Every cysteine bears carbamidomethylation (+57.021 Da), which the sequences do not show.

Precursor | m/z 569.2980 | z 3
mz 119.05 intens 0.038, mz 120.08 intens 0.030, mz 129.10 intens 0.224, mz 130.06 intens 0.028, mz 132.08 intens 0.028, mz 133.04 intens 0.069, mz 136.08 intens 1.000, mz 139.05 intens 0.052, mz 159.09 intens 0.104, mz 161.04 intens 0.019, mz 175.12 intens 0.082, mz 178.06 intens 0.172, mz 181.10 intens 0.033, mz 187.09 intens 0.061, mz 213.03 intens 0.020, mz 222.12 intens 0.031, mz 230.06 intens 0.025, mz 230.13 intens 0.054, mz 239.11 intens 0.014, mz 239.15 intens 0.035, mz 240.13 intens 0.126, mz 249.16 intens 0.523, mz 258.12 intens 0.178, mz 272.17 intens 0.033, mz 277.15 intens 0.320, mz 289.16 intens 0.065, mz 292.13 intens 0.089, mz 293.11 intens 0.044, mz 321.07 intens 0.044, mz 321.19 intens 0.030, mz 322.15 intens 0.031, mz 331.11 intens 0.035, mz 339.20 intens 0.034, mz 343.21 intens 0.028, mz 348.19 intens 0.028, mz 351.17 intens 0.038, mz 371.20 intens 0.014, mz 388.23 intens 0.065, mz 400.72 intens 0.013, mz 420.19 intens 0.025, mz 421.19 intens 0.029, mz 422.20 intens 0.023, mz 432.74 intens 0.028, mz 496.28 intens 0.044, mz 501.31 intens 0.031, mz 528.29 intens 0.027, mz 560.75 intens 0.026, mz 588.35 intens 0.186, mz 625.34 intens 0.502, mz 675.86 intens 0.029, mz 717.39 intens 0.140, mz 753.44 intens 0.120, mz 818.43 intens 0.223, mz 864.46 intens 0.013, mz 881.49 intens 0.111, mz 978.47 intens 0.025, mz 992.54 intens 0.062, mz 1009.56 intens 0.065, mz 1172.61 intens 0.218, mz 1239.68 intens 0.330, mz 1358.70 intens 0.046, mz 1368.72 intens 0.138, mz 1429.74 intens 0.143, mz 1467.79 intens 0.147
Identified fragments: 348.19 = y3 +NSK | 1429.74 = y12 | 277.15 = b2 +YL | 1358.70 = b11 | 129.10 = y1-18 | 249.16 = a2 | 120.08 = imm. F | 136.08 = imm. Y
Ranked matches: {"YLFIFSVANM(+15.99)RNSK": "30%"}
Precursor neutral mass: 1704.872 Da

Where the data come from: Organism: Homo sapiens. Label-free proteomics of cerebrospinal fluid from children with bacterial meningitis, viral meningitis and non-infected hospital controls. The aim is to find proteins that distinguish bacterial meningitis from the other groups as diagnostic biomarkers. Conditions of this sample: material: cerebrospinal fluid. The peptides come from proteins digested with trypsin. Acquisition was done on Q Exactive. Note that fragments of known charge are reported as if singly charged.